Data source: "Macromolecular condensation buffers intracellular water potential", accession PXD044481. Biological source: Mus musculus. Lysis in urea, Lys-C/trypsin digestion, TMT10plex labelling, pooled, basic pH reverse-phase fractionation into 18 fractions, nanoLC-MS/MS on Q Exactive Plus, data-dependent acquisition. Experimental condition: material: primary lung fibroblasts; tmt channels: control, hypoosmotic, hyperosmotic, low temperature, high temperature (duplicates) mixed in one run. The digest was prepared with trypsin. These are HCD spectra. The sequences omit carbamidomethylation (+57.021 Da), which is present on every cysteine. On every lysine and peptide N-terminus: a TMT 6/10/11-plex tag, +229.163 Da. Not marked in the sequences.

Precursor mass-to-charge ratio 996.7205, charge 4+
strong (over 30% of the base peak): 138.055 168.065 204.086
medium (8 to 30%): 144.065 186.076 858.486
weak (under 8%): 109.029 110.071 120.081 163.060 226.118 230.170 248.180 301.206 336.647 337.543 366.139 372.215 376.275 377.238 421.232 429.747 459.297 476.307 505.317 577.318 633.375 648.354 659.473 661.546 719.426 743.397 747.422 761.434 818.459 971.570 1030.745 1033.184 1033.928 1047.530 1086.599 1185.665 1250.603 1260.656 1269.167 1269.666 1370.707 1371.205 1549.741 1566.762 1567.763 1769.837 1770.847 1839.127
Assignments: 376.28: y1 +K; 505.32: y2 +E; 633.38: y3 +Q; 761.43: y4 +Q; 858.49: y5 +P; 429.75: y5(2+); 971.57: y6 +I; 1086.60: y7 +D; 1185.67: y8 +V; 301.21: b1 +A; 577.32: b3 +EF; 648.35: b4 +A; 747.42: b5 +V; 818.46: b6 +A; 1047.53: b8 +ND; 1566.76: b13; 372.22: y4-18(2+); 421.23: y5-17(2+); 1549.74: b13-17; 719.43: a5; 138.06: HexNAc fragment; 144.07: HexNAc fragment; 168.07: HexNAc-2H2O; 186.08: HexNAc-H2O; 204.09: HexNAc; 366.14: HexHexNAc; 1269.17: Y0(2+); 1370.71: Y1(2+); 226.12: internal PQ; 120.08: F immonium; 230.17: cleaved tag; 1269.67: Y0(2+) M+1; 1371.21: Y1(2+) M+1; 1567.76: b13 M+1
Match: AEFAVANDTGFVDIPQQEK plus an N-glycan near 1445 Da; its composition is open, taking the precursor as the M+2 isotope peak
ID confidence: fairly high, 90%